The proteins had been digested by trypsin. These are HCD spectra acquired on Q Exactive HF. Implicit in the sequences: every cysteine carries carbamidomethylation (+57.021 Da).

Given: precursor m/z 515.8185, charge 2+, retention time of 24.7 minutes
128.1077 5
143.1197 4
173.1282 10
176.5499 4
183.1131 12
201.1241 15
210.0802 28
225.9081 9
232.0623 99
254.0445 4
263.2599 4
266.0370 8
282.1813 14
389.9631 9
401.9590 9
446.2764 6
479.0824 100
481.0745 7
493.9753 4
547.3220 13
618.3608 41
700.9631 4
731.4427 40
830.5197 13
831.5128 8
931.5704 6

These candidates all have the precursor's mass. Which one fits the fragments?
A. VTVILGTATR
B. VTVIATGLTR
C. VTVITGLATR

B fits best.

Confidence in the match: 0.99
Annotation: 618.3608 (y6+); 731.4427 (y7+); 201.1241 (b2+); 282.1813 (b3-H2O+); 830.5197 (y8+); 547.3220 (y5+); 183.1131 (b2-H2O+); 173.1282 (a2+); 446.2764 (y4+); 931.5704 (y9+)